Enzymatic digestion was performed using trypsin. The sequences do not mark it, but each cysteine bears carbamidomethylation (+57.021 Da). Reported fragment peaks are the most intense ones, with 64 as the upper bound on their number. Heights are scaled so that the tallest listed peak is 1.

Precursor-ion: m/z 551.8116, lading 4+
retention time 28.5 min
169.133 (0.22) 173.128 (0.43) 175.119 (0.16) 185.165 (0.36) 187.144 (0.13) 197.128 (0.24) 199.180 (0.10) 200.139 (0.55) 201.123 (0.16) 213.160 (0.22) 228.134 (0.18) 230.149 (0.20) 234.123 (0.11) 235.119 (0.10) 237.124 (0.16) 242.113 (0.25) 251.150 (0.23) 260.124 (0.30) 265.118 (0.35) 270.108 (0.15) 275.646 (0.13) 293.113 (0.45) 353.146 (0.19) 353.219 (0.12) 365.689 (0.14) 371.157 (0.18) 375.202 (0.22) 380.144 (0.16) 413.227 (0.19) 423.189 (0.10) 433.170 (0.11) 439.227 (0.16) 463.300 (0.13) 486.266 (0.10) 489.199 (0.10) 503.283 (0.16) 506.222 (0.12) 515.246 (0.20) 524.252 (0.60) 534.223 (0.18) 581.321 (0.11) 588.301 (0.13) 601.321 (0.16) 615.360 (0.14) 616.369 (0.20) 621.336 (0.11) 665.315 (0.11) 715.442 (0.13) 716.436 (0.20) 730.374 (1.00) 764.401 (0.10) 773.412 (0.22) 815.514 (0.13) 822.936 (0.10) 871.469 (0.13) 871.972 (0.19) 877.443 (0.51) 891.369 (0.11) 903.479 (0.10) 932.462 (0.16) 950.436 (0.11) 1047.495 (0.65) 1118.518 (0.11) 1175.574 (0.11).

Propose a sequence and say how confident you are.
VLIHPVVGLTKPGDIDHHTR [high]

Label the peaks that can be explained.
1047.495 [y9+], 524.252 [y9++], 185.165 [a2+], 773.412 [y14++], 213.160 [b2+], 515.246 [y9-H2O++], 871.972 [y16++ iso1], 413.227 [y3+], 175.119 [y1+], 270.108 [internal PGD], 871.469 [y16++], 588.301 [y10++], 815.514 [b8+], 275.646 [y4++], 463.300 [b4+], 353.219 [internal PVVG], 581.321 [y16+++], 950.436 [y8+], 665.315 [y5+], 1175.574 [y10+], 764.401 [y14-H2O++], 822.936 [y15++]